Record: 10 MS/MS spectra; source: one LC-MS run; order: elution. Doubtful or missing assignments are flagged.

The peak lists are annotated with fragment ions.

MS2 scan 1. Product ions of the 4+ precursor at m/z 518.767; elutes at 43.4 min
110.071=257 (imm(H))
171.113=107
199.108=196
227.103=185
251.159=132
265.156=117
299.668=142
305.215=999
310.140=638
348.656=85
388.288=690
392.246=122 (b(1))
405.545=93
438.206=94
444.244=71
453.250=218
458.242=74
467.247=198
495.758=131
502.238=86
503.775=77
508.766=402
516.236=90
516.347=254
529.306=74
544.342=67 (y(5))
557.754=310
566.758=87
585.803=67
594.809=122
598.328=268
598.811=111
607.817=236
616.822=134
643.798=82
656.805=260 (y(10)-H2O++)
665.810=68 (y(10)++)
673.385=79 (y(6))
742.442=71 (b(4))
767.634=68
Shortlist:
- (+304.21)-SGRHY(+79.97)WEVEVGGRR, highly likely
Elemental formula: C81[13C]7H136N27[15N]2O27P | Backbone bonds with an ion: 4 of 13 | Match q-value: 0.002 | Source protein: E3 ubiquitin-protein ligase TRIM41 (Trim41, Q5NCC3)

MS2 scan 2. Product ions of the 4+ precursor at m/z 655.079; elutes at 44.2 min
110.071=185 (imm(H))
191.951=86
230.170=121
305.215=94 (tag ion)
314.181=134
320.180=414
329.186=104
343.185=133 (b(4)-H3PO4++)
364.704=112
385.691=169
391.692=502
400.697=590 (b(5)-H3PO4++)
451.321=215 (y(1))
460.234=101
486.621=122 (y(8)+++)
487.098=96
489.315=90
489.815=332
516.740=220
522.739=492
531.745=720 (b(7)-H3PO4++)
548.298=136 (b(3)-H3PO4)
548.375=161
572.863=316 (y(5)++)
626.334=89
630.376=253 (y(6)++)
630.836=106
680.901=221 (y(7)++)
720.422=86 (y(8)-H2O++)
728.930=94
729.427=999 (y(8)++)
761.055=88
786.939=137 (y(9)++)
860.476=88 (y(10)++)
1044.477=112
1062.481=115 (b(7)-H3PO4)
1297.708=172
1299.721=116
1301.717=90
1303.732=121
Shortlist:
- (+304.21)-S(+79.97)SSHDFDPTDSSSK(+304.21)K(+304.21), about even
- (+304.21)-SS(+79.97)SHDFDPTDSSSK(+304.21)K(+304.21), less likely
- (+304.21)-SSS(+79.97)HDFDPTDSSSK(+304.21)K(+304.21), less likely
The peaks do not settle the modification site.
Source protein: Rho guanine nucleotide exchange factor 12 (Arhgef12, Q8R4H2)

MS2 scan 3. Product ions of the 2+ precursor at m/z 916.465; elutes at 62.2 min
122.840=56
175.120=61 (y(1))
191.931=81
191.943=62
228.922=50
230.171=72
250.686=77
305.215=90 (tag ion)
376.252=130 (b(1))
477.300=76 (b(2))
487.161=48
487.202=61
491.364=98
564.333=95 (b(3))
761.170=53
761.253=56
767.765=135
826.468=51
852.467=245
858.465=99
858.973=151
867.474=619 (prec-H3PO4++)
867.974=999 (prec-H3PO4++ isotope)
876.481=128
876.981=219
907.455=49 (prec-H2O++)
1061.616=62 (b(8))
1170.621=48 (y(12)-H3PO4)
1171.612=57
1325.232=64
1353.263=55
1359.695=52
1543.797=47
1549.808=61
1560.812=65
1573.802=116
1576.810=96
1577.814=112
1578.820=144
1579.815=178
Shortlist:
- (+304.21)-ATSPSTLVS(+79.97)TGPSSR, less likely
- (+304.21)-ATSPSTLVSTGPS(+79.97)SR, less likely
- (+304.21)-ATSPSTLVSTGPSS(+79.97)R, less likely
- (+304.21)-ATSPSTLVST(+79.97)GPSSR, less likely
The peaks do not settle the modification site.

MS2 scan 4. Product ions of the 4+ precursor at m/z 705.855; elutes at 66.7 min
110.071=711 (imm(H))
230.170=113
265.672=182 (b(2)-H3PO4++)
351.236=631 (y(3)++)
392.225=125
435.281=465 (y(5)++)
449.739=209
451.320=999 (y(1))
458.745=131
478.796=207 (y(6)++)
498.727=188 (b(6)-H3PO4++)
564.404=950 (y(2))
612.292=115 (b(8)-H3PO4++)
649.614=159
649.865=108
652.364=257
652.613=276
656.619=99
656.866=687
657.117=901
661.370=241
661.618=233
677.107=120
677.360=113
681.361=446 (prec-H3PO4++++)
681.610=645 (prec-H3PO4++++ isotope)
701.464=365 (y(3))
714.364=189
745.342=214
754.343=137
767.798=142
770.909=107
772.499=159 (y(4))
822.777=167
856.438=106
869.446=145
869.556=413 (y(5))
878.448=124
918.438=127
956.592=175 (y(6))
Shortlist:
- (+304.21)-S(+79.97)RPSS(+79.97)DLNNSTLQSPAHLK(+304.21), about even
- (+304.21)-S(+79.97)RPS(+79.97)SDLNNSTLQSPAHLK(+304.21), less likely
- (+304.21)-SRPS(+79.97)S(+79.97)DLNNSTLQSPAHLK(+304.21), less likely
The peaks do not settle the modification site.
Source protein: Serine/threonine-protein kinase MARK1 (Mark1, Q8VHJ5)

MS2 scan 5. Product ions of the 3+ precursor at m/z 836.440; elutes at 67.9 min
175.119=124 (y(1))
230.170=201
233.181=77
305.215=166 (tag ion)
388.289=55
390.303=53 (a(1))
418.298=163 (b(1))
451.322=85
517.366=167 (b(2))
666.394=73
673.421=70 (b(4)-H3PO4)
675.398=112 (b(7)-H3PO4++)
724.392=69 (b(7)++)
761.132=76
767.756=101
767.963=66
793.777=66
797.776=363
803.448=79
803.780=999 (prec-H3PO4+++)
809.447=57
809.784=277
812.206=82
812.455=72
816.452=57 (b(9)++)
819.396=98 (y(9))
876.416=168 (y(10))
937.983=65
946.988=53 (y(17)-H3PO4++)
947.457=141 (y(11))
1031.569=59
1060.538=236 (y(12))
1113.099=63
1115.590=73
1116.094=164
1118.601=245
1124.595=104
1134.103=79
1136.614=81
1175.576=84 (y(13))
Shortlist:
- (+304.21)-LVSS(+79.97)K(+304.21)EDLAGPSAGSSSAR, about even
- (+304.21)-LVS(+79.97)SK(+304.21)EDLAGPSAGSSSAR, about even
The peaks do not settle the modification site.
Source protein: Ras-specific guanine nucleotide-releasing factor RalGPS1 (Ralgps1, A2AR50)

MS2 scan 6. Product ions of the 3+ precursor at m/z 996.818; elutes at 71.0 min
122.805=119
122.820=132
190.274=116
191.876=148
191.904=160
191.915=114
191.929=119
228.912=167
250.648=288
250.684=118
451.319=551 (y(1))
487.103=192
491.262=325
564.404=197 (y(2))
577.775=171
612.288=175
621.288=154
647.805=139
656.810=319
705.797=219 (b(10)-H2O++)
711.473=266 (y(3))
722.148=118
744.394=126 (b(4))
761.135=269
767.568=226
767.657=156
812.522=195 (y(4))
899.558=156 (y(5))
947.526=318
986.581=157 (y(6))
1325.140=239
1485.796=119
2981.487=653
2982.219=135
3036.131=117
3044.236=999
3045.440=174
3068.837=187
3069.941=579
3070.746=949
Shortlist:
- (+304.21)-HSSQTS(+79.97)EESAIETGSSSSTFIK(+304.21), less likely
- (+304.21)-HSSQTSEES(+79.97)AIETGSSSSTFIK(+304.21), less likely
- (+304.21)-HSSQTSEESAIETGS(+79.97)SSSTFIK(+304.21), less likely
- (+304.21)-HSSQTSEESAIETGSS(+79.97)SSTFIK(+304.21), less likely
The peaks do not settle the modification site.

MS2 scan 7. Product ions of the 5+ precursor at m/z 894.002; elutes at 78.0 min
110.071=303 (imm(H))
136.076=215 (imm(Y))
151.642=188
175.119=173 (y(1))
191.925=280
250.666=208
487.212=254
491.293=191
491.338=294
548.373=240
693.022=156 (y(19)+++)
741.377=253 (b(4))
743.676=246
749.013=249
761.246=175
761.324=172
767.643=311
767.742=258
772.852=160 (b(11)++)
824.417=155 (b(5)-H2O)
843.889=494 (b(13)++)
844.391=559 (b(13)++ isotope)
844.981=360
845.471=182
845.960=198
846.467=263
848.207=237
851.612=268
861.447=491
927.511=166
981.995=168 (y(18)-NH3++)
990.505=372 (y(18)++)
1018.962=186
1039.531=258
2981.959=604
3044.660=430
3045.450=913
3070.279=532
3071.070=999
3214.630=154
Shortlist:
- (+304.21)-SDYATYSNSNHAAPSS(+79.97)NAS(+79.97)PPEGFASHSLQTSDVVIHR, less likely
- (+304.21)-SDYATYSNSNHAAPS(+79.97)SNAS(+79.97)PPEGFASHSLQTSDVVIHR, less likely
- (+304.21)-SDYATYSNSNHAAPSSNAS(+79.97)PPEGFASHSLQTS(+79.97)DVVIHR, less likely
The peaks do not settle the modification site.

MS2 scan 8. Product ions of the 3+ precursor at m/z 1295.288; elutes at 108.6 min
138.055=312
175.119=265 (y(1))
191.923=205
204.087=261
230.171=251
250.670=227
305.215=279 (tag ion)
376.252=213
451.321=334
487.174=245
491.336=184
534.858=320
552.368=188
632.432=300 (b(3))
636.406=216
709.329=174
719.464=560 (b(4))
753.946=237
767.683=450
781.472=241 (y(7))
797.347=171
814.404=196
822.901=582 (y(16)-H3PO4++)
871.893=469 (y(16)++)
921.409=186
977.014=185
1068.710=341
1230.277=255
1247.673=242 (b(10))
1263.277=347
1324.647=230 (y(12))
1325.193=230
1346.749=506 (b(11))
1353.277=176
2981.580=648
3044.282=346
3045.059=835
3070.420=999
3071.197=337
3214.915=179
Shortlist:
- (+304.21)-TLLSPGGSTEVPGNSQPTNPPGS(+79.97)PEDSDLATALHR, about even

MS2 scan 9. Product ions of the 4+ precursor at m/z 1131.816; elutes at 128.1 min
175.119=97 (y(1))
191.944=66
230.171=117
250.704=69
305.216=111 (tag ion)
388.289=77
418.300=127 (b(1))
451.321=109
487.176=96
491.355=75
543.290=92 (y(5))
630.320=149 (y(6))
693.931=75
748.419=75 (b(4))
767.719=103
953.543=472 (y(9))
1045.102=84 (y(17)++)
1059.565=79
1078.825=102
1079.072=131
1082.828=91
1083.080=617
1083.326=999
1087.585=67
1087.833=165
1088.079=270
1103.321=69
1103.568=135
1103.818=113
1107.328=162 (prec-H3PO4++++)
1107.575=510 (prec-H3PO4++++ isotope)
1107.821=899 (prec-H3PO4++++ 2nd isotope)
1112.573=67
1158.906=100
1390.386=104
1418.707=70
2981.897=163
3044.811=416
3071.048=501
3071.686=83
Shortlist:
- (+304.21)-ISENY(+79.97)S(+79.97)DK(+304.21)SDVENADESSSSILK(+304.21)PLISPAAER, less likely
- (+304.21)-ISENY(+79.97)SDK(+304.21)S(+79.97)DVENADESSSSILK(+304.21)PLISPAAER, less likely
- (+304.21)-ISENYS(+79.97)DK(+304.21)S(+79.97)DVENADESSSSILK(+304.21)PLISPAAER, less likely
The peaks do not settle the modification site.

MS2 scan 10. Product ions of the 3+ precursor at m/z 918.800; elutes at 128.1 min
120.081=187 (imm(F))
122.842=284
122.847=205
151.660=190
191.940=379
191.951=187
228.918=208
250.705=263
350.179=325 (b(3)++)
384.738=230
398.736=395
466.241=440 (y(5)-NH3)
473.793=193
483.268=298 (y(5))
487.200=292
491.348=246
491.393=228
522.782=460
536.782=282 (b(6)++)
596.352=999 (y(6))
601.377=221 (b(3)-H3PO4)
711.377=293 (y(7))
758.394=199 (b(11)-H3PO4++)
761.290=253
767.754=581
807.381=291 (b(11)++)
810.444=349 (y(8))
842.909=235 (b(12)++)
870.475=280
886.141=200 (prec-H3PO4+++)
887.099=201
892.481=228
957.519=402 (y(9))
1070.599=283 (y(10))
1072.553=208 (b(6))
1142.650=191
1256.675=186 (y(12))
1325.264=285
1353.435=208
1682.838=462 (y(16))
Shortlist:
- (+304.21)-ARS(+79.97)PYLPAEEDALFVDLPGGPR, almost certain
Elemental formula: C115[13C]7H190N29[15N]2O39P | Backbone bonds with an ion: 10 of 21 | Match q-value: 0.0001 | Source protein: Pleckstrin homology domain-containing family A member 7 (Plekha7, Q3UIL6)

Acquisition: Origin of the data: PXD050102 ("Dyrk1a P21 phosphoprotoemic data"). Taxonomy: Mus musculus. Recorded for this sample: material: whole brain; time: postnatal day 21; extract: phosphopeptide immunoaffinity enrichment. Proteolysis was carried out with trypsin. MS2 spectra: HCD, acquired on Orbitrap Fusion.